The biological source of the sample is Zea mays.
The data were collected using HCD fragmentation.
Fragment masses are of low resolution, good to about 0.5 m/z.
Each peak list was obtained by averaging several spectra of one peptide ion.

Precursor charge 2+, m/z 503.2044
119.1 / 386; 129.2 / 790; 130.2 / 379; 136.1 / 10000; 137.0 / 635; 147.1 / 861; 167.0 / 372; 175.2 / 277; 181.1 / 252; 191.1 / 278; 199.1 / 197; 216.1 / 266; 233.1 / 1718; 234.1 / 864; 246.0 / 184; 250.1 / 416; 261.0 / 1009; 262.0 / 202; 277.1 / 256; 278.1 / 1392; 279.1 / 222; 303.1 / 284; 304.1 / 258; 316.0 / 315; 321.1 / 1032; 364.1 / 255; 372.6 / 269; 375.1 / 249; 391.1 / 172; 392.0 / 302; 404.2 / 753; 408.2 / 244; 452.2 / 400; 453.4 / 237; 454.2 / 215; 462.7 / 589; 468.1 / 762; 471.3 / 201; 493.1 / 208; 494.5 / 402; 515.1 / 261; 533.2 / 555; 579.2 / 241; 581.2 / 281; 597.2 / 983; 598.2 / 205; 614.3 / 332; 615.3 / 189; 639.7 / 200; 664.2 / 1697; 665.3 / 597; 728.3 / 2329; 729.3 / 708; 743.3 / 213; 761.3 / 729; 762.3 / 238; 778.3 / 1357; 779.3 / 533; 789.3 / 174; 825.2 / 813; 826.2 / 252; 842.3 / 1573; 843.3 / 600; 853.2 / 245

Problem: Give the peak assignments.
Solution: 728.3 y6, 842.3 y7, 278.1 b2, 321.1 y3, 261.0 b2-NH3, 597.2 y5, 234.1 y2, 147.1 y1, 825.2 y7-NH3, 468.1 y4, 729.3 y6 M+1, 843.3 y7 M+1, 250.1 a2, 392.0 b3-NH3, 216.1 y2-H2O, 826.2 y7-NH3 M+1, 579.2 y5-H2O, 598.2 y5 M+1, 391.1 b3-H2O

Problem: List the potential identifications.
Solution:
1. YNMEM(ox)SSK (fairly high)

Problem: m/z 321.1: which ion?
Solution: At m/z 321.1: y3, corresponding to the last 3 residues (SSK), charge 1+.

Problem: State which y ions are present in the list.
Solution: y1, y2, y3, y4, y5, y6 and y7.